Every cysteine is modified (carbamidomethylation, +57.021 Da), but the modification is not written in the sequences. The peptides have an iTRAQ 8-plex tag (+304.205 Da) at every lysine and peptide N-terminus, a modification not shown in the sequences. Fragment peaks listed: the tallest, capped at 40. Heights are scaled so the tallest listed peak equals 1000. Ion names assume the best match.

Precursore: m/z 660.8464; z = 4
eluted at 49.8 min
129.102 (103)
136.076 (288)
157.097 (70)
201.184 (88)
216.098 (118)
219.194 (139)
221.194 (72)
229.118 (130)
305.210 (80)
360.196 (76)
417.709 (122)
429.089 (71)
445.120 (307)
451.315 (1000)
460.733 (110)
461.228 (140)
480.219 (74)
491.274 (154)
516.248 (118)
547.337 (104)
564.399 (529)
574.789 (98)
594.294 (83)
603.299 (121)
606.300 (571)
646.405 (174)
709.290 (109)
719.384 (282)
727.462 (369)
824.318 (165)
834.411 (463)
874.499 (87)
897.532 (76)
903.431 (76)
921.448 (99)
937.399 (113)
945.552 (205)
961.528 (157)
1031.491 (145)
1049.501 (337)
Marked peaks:
m/z 129.102: int VG-CO
m/z 136.076: immonium Y
m/z 157.097: int VG
m/z 216.098: int SQ
m/z 229.118: int DL
m/z 305.210: cleaved tag
m/z 451.315: y1
m/z 491.274: b2
m/z 564.399: y2
m/z 606.300: b3
m/z 719.384: b4
m/z 727.462: y3
m/z 834.411: b5
m/z 874.499: y4
m/z 897.532: y5-CH4SO
m/z 903.431: b6-H2O
m/z 921.448: b6
m/z 961.528: y5
m/z 1031.491: b7-H2O
m/z 1049.501: b7
Possible peptides:
1. GEDLDSQVGVIDFSM[Oxidation]YLK (prob. 0.99)
Mods: oxidation on M15; Backbone bonds with an ion: 11 of 17; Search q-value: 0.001; Neutral mass: 2639.356 Da; Residues the ladder does not order: G1-E2, V8-F13

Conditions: The sample derives from Rattus rattus. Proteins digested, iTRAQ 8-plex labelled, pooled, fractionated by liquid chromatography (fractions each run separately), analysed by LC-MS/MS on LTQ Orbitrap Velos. Sample details: material: INS-1E insulinoma cells; strain: INS-1E. Enzyme used for proteolysis: trypsin. Tandem mass spectra were obtained on LTQ Orbitrap Velos by means of HCD fragmentation.